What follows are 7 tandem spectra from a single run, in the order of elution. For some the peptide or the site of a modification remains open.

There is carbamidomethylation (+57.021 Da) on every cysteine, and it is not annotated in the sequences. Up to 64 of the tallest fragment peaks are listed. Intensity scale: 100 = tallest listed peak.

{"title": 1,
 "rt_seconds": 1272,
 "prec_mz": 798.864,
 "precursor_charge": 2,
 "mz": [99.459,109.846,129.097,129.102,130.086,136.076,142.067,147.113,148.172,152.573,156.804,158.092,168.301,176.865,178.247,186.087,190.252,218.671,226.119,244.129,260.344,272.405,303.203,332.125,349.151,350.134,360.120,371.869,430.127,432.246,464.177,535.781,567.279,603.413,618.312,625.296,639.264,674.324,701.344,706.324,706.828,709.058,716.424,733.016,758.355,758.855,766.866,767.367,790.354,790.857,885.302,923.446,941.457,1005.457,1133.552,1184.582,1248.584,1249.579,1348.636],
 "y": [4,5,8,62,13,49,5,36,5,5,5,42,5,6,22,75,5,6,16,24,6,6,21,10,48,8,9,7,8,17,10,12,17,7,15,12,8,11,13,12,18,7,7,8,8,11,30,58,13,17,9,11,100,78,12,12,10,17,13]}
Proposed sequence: NAYDKPE(+14.02)M(+15.99)GEEGVK (confidence 0.80)
Interpreted peaks:
| m/z | ion |
|---|---|
| 147.113 | y1 |
| 303.203 | y3 |
| 432.246 | y4 |
| 618.312 | y6 |
| 1005.457 | y9 |
| 1133.552 | y10 |
| 567.279 | y10^2 |
| 1248.584 | y11 |
| 706.324 | y12^2 |
| 186.087 | b2 |
| 349.151 | b3 |
| 464.177 | b4 |
| 129.102 | y1-18 |
| 130.086 | y1-17 |
| 701.344 | y7-64 |
| 941.457 | y9-64 |
| 1184.582 | y11-64 |
| 674.324 | y12-64^2 |
| 332.125 | b3-17 |
| 158.092 | a2 |
| 766.866 | parent-64^2 |
| 790.354 | parent-17^2 |
| 244.129 | int(DK) |
| 350.134 | int(AYD) |
| 136.076 | immonium Y |
| 706.828 | y12^2 M+1 |
| 790.857 | parent-17^2 M+1 |

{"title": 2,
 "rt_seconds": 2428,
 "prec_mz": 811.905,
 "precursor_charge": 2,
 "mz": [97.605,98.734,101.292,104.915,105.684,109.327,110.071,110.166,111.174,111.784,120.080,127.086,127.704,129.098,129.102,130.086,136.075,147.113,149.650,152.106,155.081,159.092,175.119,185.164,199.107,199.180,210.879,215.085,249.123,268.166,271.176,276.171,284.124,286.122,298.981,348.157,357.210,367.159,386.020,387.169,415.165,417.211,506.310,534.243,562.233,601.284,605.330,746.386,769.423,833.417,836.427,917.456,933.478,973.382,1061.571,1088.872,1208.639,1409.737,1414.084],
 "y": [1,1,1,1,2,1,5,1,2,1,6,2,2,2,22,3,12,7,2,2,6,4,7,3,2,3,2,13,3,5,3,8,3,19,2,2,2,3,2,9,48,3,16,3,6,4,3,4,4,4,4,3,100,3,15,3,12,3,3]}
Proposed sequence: (+26.02)-MGAEFKPTNDFALR (confidence 0.85)
Modifications: an acetaldehyde adduct on the N-terminus
Monoisotopic mass: 1621.7923 Da
Interpreted peaks:
| m/z | ion |
|---|---|
| 175.119 | y1 |
| 506.310 | y4 |
| 836.427 | y7 |
| 933.478 | y8 |
| 1061.571 | y9 |
| 1208.639 | y10 |
| 215.085 | b2 |
| 286.122 | b3 |
| 415.165 | b4 |
| 562.233 | b5 |
| 271.176 | y2-17 |
| 387.169 | a4 |
| 199.107 | int(PT) |
| 276.171 | int(FK) |
| 348.157 | int(AEF) |
| 120.080 | immonium F |

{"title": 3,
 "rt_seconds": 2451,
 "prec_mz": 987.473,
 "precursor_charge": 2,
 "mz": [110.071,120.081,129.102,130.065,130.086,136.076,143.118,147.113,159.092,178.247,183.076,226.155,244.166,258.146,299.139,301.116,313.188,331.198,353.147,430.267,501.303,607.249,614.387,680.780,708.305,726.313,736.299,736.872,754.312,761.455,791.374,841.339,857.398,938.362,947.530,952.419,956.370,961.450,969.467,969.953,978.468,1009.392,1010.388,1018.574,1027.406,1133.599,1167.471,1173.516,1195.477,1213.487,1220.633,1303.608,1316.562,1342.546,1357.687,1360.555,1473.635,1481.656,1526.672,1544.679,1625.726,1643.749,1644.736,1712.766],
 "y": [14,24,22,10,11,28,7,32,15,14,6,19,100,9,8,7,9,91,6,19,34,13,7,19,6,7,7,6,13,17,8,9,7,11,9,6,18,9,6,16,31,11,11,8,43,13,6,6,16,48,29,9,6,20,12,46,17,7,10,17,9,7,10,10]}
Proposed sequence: (+42.01)-TGTSNNHSDAWFIAVSPK (confidence 0.70)
Interpreted peaks:
| m/z | ion |
|---|---|
| 147.113 | y1 |
| 244.166 | y2 |
| 331.198 | y3 |
| 430.267 | y4 |
| 501.303 | y5 |
| 614.387 | y6 |
| 761.455 | y7 |
| 947.530 | y8 |
| 1018.574 | y9 |
| 1133.599 | y10 |
| 1220.633 | y11 |
| 1357.687 | y12 |
| 754.312 | b7 |
| 841.339 | b8 |
| 956.370 | b9 |
| 1027.406 | b10 |
| 1213.487 | b11 |
| 607.249 | b11^2 |
| 1360.555 | b12 |
| 680.780 | b12^2 |
| 1473.635 | b13 |
| 1544.679 | b14 |
| 1643.749 | b15 |
| 129.102 | y1-18 |
| 130.086 | y1-17 |
| 226.155 | y2-18 |
| 313.188 | y3-18 |
| 183.076 | b2-18 |
| 736.299 | b7-18 |
| 938.362 | b9-18 |
| 1009.392 | b10-18 |
| 1010.388 | b10-17 |
| 1195.477 | b11-18 |
| 1342.546 | b12-18 |
| 1526.672 | b14-18 |
| 1625.726 | b15-18 |
| 1712.766 | b16-18 |
| 726.313 | a7 |
| 978.468 | parent-18^2 |
| 258.146 | int(AVS) |
| 110.071 | immonium H |
| 120.081 | immonium F |
| 159.092 | immonium W |

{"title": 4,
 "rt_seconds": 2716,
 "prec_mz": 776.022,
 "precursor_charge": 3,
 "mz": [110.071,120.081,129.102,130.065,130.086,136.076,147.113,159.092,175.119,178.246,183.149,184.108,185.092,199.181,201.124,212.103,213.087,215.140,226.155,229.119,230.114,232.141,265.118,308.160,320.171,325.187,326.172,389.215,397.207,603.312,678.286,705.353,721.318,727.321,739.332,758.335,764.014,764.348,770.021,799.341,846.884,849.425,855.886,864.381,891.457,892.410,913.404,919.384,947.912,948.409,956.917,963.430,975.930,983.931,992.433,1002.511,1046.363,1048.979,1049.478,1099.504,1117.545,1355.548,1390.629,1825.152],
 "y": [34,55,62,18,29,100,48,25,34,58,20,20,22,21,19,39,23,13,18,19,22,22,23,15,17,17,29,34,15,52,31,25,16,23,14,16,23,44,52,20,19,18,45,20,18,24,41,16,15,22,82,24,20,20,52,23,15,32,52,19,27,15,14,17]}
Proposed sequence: no reliable match

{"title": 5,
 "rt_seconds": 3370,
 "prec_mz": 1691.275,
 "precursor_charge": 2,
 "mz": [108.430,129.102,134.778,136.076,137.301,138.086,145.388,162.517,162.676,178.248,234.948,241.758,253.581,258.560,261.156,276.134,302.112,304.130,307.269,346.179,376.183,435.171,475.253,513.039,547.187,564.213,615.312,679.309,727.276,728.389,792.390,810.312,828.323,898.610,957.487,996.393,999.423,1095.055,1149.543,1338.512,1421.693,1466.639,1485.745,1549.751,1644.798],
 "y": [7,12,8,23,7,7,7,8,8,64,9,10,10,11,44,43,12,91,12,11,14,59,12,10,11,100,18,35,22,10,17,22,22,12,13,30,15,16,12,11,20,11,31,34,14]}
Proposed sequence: (+26.02)-NYMEYTWDGSTLTMLGAGSKDEILGM(+15.99)VDNK (confidence 0.40)
Interpreted peaks:
| m/z | ion |
|---|---|
| 261.156 | y2 |
| 376.183 | y3 |
| 475.253 | y4 |
| 679.309 | y6 |
| 792.390 | y7 |
| 1149.543 | y10 |
| 1421.693 | y13 |
| 1549.751 | y15 |
| 304.130 | b2 |
| 435.171 | b3 |
| 564.213 | b4 |
| 727.276 | b5 |
| 828.323 | b6 |
| 129.102 | y1-18 |
| 615.312 | y6-64 |
| 547.187 | b4-17 |
| 810.312 | b6-18 |
| 996.393 | b7-18 |
| 276.134 | a2 |
| 302.112 | int(WD) |
| 346.179 | int(LTM) |
| 136.076 | immonium Y |

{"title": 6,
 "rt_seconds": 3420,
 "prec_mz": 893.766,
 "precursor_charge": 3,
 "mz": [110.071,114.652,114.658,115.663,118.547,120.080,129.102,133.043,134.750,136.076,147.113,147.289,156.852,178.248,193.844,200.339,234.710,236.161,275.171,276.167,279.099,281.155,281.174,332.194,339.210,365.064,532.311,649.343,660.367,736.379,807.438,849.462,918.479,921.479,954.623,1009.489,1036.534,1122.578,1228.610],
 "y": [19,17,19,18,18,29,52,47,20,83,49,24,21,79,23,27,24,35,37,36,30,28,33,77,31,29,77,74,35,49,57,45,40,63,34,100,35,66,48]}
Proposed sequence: VGQHNISLCITEDYQNFQSLGGAK (confidence 0.55); LGQHNVSLCITEDYQNFQSLGAGK (confidence 0.30)
The fragments do not clearly separate these candidates.
Interpreted peaks, assuming the first:
| m/z | ion |
|---|---|
| 147.113 | y1 |
| 275.171 | y3 |
| 332.194 | y4 |
| 532.311 | y6 |
| 660.367 | y7 |
| 807.438 | y8 |
| 921.479 | y9 |
| 649.343 | b6 |
| 736.379 | b7 |
| 849.462 | b8 |
| 1009.489 | b9 |
| 1122.578 | b10 |
| 129.102 | a2 |
| 279.099 | int(DY) |
| 110.071 | immonium H |
| 120.080 | immonium F |
| 133.043 | immonium C(cam) |
| 136.076 | immonium Y |

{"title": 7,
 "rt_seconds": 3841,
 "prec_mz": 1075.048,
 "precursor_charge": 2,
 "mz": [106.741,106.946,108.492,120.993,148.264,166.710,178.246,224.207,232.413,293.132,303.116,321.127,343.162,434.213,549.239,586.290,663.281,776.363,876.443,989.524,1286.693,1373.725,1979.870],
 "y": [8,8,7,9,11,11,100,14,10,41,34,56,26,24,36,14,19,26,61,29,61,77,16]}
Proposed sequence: (+42.01)-MFLDNISPSLIGSQGTDIAK (confidence 0.40)
Interpreted peaks:
| m/z | ion |
|---|---|
| 876.443 | y9 |
| 989.524 | y10 |
| 1286.693 | y13 |
| 1373.725 | y14 |
| 321.127 | b2 |
| 434.213 | b3 |
| 549.239 | b4 |
| 663.281 | b5 |
| 776.363 | b6 |
| 303.116 | b2-18 |
| 293.132 | a2 |
| 343.162 | int(LDN) |

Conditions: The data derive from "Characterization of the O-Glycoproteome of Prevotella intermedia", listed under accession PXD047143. The sample analysed here came from Prevotella intermedia ATCC 25611 = DSM 20706. The sample: strain: ATCC 25611. The digest was prepared with trypsin. Acquisition instrument: Orbitrap Fusion Lumos.